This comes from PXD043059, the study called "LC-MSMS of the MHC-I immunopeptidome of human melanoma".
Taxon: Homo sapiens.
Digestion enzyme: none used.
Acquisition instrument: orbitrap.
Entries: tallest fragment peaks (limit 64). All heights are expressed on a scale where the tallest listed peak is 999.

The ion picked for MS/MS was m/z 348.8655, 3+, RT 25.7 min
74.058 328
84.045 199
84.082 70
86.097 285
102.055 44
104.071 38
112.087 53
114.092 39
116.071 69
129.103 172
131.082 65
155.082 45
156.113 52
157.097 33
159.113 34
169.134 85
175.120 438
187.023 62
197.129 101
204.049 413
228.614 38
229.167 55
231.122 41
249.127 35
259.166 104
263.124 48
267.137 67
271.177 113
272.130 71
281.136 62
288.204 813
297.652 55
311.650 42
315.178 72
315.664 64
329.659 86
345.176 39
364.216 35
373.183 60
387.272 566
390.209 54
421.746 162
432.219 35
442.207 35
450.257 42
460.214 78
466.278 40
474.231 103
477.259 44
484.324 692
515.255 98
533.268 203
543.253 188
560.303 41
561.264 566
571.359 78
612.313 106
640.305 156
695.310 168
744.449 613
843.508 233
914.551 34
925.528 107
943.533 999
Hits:
#1 TTRDSPVLR [99%]
Mods: none
Elemental formula: C43H77N15O15
Theoretical neutral mass: 1043.5724 Da
Mass error: +2.2 ppm
Interpreted peaks:
y1	175.12
y2	288.20
y3	387.27
y4	484.32
y5	571.36
y7++	421.75
y8	943.53
b4	474.23
b5	561.26
b5++	281.14
b6++	329.66
y2-NH3	271.18
y8-H2O	925.53
b4-H2O++	228.61
b5-H2O	543.25
b5-H2O++	272.13
b6-H2O	640.31
a5	533.27
int. PV-CO	169.13
int. PV	197.13
int. TRD	373.18
int. TRDS	460.21
imm. L/I	86.10
imm. R-NH3	112.09